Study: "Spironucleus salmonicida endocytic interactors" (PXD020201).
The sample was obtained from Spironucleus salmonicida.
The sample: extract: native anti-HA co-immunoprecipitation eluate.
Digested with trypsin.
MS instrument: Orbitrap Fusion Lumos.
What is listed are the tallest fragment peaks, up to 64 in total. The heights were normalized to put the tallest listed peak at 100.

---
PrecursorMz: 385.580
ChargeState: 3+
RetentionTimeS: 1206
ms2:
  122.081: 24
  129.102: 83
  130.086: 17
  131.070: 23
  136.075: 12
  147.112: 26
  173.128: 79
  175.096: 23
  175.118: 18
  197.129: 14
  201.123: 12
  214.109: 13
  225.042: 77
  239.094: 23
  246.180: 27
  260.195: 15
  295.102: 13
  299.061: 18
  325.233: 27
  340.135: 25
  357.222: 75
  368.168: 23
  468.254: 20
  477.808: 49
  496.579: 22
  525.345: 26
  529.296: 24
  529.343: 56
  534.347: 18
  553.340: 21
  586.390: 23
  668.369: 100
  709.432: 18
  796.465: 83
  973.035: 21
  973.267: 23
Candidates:
1. SLRPVDKIVK: 0.99
Theoretical neutral mass: 1153.7183 Da | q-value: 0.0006 | Source protein: WD40 domain-containing protein (SS50377_18519, V6LCP2) | Protein positions: 1373-1382 | Observed mass: 1153.718 Da | Stretches of unproven order: P4-V5
Labelled peaks:
- y1-H2O, 129.102
- y1-NH3, 130.086
- y1, 147.112
- a2, 173.128
- internal PV, 197.129
- b2, 201.123
- y2, 246.180
- b3, 357.222
- internal RPVD, 468.254
- y8(2+), 477.808
- y9-H2O(2+), 525.345
- y9(2+), 534.347
- b5, 553.340
- b6, 668.369
- b7, 796.465